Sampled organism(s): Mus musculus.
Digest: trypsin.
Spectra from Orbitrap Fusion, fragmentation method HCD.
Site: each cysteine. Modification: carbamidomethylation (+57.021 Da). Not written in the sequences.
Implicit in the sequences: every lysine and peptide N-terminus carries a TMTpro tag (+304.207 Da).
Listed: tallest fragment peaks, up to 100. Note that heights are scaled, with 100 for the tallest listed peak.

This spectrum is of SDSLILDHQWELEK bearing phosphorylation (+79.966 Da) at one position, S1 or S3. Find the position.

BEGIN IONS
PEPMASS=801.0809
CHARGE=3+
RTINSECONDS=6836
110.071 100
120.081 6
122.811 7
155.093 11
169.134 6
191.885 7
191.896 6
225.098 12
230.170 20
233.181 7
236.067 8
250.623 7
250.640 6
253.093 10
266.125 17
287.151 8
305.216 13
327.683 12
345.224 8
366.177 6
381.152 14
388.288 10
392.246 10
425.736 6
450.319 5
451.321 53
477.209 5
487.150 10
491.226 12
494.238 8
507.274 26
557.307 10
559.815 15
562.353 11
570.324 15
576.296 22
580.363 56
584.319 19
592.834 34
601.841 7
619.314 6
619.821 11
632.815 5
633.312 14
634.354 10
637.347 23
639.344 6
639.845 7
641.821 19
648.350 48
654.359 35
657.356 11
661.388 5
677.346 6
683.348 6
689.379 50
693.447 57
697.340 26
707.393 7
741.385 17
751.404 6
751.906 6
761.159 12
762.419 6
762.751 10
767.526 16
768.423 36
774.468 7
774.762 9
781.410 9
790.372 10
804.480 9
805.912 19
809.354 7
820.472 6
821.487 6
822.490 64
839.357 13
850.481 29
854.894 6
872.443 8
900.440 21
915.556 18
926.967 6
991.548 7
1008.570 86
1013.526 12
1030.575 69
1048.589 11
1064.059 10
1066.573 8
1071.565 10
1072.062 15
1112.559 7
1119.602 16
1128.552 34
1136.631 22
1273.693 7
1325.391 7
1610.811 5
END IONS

S3, not S1, is consistent with b1 at 392.246 and b2 at 507.274. The site is S3: SDS[+79.9663]LILDHQWELEK.

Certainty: very strong
Peak identities: H immonium 110.071; int(DH-CO) 225.098; int(DH) 253.093; int(HQ) 266.125; whole tag 305.216; int(LDH) 366.177; int(DHQ) 381.152; b1 392.246; y1 451.321; int(LDHQ) 494.238; b2 507.274; y6-H2O 2+ 559.815; y2-H2O 562.353; b3-H3PO4 576.296; y2 580.363; b8-H3PO4 2+ 584.319; b8 2+ 633.312; y7 2+ 637.347; b9-H3PO4 2+ 648.350; b4-H3PO4 689.379; y3 693.447; b9 2+ 697.340; b10-H3PO4 2+ 741.385; y9 2+ 751.404; y9 2+ isotope 751.906; parent-H3PO4 3+ 768.423; b10 2+ 790.372; y4-H2O 804.480; b11-H3PO4 2+ 805.912; y4 822.490; b11 2+ 854.894; a5 872.443; b5 900.440; b6-H3PO4 915.556; b13-H3PO4 2+ 926.967; y5-NH3 991.548; y5 1008.570; b6 1013.526; b7-H3PO4 1030.575; y6-NH3 1119.602; b7 1128.552; y6 1136.631; y7 1273.693; b11-H3PO4 1610.811